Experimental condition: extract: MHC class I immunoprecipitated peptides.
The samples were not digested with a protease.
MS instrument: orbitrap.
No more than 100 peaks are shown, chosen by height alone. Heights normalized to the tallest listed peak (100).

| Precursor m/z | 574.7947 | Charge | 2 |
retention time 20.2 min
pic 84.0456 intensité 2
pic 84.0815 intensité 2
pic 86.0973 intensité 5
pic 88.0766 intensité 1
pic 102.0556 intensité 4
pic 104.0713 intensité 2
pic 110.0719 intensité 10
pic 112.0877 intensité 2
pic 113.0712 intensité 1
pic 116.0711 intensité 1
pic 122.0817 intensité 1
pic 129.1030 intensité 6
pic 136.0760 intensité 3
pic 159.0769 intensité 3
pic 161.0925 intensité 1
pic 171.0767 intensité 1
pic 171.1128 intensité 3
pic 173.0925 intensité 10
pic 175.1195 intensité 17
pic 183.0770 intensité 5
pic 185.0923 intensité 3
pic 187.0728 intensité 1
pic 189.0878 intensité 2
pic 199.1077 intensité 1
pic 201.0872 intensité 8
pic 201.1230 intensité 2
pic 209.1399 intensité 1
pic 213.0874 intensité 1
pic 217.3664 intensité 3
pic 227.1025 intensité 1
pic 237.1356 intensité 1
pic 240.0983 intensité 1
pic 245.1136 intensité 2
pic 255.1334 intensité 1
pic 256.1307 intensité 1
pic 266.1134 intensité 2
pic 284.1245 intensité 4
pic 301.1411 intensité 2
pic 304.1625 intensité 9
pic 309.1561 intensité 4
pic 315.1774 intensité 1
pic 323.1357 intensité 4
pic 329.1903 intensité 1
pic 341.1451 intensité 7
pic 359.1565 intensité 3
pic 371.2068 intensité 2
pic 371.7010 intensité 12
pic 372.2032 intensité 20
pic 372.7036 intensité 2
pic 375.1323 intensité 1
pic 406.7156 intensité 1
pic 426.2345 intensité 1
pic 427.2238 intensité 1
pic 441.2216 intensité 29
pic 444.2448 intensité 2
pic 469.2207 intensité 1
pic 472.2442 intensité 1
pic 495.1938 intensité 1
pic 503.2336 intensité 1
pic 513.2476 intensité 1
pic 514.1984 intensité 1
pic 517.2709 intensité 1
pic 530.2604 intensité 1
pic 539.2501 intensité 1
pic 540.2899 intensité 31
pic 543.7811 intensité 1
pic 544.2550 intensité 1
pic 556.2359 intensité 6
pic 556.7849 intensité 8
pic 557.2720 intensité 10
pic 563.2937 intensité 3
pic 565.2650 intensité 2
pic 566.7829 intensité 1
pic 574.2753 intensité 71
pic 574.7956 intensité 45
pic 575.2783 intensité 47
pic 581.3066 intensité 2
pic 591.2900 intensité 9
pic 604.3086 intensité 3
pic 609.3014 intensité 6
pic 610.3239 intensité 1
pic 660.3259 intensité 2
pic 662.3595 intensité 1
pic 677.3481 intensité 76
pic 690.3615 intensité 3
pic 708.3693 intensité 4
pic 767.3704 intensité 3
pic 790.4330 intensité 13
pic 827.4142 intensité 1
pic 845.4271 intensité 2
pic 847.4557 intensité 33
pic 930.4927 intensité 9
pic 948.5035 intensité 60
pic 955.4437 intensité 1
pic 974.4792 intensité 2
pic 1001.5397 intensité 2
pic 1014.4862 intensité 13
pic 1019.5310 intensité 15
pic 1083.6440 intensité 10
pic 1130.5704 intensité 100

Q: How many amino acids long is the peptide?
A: 10 residues long.

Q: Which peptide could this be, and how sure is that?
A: EATGLHVHER
Posterior probability: 99%
Alternative assignments: -

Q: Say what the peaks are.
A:
imm(E-H2O)	84.0456
imm(L/I)	86.0973
a1	102.0556
imm(H)	110.0719
imm(R-NH3)	112.0877
TG internal	159.0769
GL internal	171.1128
a2	173.0925
y1	175.1195
b2-H2O	183.0770
b2	201.0872
HV-CO internal	209.1399
HV internal	237.1356
b3-H2O	284.1245
y2	304.1625
b4-H2O	341.1451
b4	359.1565
y3	441.2216
a5	444.2448
b5	472.2442
HVHE internal	503.2336
y4	540.2899
precursor^2	574.7956
a6	581.3066
b6-H2O	591.2900
b6	609.3014
y5-NH3	660.3259
y5	677.3481
b7-H2O	690.3615
b7	708.3693
y6	790.4330
b8-H2O	827.4142
b8	845.4271
y7	847.4557
y8-H2O	930.4927
y8	948.5035
b9	974.4792

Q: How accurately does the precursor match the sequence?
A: Theory gives m/z 574.7940; the error is then +1.2 ppm.

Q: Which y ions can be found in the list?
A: y1, y2, y3, y4, y5, y6, y7 and y8.